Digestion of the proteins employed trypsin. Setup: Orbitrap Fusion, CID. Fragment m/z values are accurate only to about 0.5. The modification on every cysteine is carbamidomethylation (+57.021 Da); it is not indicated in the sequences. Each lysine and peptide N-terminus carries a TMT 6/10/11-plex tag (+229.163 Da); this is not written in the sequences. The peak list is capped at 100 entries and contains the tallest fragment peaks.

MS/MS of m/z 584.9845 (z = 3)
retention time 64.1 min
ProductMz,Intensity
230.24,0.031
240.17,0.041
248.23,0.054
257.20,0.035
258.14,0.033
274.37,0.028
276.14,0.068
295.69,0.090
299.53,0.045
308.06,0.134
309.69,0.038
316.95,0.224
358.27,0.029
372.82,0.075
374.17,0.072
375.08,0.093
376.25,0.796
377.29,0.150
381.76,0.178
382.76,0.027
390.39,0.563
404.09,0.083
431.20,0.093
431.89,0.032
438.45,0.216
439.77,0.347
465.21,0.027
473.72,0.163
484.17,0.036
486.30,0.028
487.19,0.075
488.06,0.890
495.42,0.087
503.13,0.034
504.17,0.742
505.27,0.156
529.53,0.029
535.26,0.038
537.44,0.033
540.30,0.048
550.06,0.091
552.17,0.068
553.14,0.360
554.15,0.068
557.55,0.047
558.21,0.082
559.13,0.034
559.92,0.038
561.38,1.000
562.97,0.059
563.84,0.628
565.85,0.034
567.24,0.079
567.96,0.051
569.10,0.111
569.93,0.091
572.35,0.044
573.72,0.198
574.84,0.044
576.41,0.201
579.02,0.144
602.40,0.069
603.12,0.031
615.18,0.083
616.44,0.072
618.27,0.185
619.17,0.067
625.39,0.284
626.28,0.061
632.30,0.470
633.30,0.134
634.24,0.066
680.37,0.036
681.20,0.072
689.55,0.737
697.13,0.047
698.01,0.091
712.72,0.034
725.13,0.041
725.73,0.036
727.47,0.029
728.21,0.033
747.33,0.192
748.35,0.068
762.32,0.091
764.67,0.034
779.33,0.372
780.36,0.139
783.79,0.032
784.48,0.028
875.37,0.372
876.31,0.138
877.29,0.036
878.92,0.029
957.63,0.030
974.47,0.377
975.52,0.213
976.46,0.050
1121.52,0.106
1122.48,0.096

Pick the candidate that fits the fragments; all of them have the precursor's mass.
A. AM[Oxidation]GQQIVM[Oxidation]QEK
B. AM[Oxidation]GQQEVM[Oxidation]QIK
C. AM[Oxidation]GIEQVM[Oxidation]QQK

C, AM[Oxidation]GIEQVM[Oxidation]QQK. Number of matched b and y ions: 7 for A, 7 for B and 14 for C.

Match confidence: 99%
Matched peaks: 561.38 b8++ | 488.06 b7++ | 376.25 y1+ | 504.17 y2+ | 689.55 b10++ | 390.39 y4++ | 632.30 y3+ | 974.47 b7+ | 779.33 y4+ | 875.37 b6+ | 439.77 y5++ | 625.39 b9++ | 438.45 b6++ | 975.52 b7+ isotope | 747.33 b5+ | 618.27 b4+ | 377.29 y1+ isotope | 579.02 prec-H2O+++ | 780.36 y4+ isotope | 876.31 b6+ isotope | 633.30 y3+ isotope | 1121.52 b8+ | 762.32 y4-NH3+ | 374.17 b5++ | 748.35 b5+ isotope | 619.17 b4+ isotope | 486.30 y2-H2O+